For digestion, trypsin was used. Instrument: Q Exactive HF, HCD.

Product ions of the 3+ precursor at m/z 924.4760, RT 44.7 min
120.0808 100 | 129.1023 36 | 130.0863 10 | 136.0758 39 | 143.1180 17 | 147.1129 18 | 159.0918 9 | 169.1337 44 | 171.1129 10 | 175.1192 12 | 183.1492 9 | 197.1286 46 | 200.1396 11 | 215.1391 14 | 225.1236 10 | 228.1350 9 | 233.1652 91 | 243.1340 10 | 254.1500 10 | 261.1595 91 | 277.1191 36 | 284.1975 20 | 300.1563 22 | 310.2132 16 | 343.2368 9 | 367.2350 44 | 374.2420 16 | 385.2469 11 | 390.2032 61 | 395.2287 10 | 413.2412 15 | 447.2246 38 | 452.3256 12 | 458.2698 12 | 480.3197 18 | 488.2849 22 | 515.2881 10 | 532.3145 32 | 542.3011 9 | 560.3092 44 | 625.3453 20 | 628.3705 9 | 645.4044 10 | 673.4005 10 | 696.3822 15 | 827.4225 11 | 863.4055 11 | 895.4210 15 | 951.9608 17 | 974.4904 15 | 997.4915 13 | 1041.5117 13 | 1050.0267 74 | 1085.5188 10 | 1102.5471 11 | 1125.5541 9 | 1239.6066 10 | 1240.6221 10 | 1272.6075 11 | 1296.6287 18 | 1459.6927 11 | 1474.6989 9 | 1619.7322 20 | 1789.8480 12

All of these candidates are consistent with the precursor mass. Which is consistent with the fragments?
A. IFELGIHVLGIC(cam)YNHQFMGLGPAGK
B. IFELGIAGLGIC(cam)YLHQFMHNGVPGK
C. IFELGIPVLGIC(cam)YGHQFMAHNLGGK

C fits best.

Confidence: 98%
Explained peaks:
| m/z | ion |
|---|---|
| 120.08 | imm. F |
| 233.17 | a2+ |
| 261.16 | b2+ |
| 1050.03 | y19++ |
| 390.20 | b3+ |
| 197.13 | int. PV |
| 169.13 | int. PV-CO |
| 560.31 | b5+ |
| 367.24 | int. GIPV |
| 136.08 | imm. Y |
| 447.22 | int. FELG |
| 277.12 | int. FE |
| 129.10 | y1-H2O+ |
| 532.31 | a5+ |
| 300.16 | int. ELG |
| 488.28 | y5+ |
| 625.35 | y6+ |
| 284.20 | int. LGI |
| 1619.73 | y14+ |
| 480.32 | int. PVLGI |
| 147.11 | y1+ |
| 1296.63 | y12+ |
| 143.12 | int. LG-CO |
| 951.96 | y17++ |
| 310.21 | int. IPV |
| 374.24 | y4+ |
| 974.49 | y9+ |
| 895.42 | y16++ |
| 413.24 | int. ELGI |
| 696.38 | y7+ |
| 215.14 | int. EL-CO |
| 1041.51 | y19-NH3++ |
| 1789.85 | y16+ |
| 827.42 | y8+ |
| 1459.69 | y13+ |
| 200.14 | int. NL-CO |
| 1102.55 | y10+ |
| 243.13 | int. EL |
| 225.12 | int. EL-H2O |
| 1085.52 | y10-NH3+ |
| 171.11 | int. LG |
| 673.40 | b6+ |
| 1239.61 | y11+ |
| 130.09 | y1-NH3+ |
| 542.30 | b5-H2O+ |
| 228.14 | int. NL |